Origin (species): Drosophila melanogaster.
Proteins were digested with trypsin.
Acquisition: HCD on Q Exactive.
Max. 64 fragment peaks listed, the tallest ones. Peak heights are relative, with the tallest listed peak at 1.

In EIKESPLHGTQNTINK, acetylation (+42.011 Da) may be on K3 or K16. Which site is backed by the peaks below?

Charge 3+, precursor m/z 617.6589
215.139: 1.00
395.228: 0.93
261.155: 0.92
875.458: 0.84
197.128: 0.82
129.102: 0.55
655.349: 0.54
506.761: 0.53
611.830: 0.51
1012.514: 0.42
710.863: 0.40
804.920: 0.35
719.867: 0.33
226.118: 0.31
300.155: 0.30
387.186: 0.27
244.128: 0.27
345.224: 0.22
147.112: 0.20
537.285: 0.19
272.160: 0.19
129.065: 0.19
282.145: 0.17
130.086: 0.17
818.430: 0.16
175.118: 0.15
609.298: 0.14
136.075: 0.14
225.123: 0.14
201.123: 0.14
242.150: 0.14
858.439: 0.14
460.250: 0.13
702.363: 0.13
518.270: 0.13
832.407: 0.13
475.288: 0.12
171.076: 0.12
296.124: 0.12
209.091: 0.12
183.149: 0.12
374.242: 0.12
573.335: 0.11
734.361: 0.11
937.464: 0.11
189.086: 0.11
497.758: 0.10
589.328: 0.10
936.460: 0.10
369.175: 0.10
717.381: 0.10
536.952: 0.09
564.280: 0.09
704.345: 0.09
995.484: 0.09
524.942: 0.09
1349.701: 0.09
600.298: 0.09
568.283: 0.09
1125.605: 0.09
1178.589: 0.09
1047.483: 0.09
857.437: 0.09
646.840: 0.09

The position is K3, as in EIK(+42.01)ESPLHGTQNTINK. It is K3, and not K16, that fits y2+ at 261.155, y12++ at 655.349 and y8+ at 875.458.

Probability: 0.99
Assigned peaks: y1-H2O+ 129.10, y1-NH3+ 130.09, y1+ 147.11, a2+ 215.14, b2-H2O+ 225.12, y2-NH3+ 244.13, y2+ 261.16, internal-K(+42.01)E-CO 272.16, internal-K(+42.01)E-H2O 282.15, internal-K(+42.01)E 300.16, internal-K(+42.01)ES-H2O 369.18, y3+ 374.24, internal-K(+42.01)ES 387.19, b3-H2O+ 395.23, y4+ 475.29, y9-H2O++ 497.76, y9++ 506.76, y14+++ 536.95, y5+ 589.33, y11++ 611.83, y12-NH3++ 646.84, y12++ 655.35, y13-H2O++ 710.86, y6+ 717.38, y13++ 719.87, y14++ 804.92, y7+ 818.43, y8-H2O+ 857.44, y8-NH3+ 858.44, y8+ 875.46, y9-NH3+ 995.48, y9+ 1012.51, y10+ 1125.61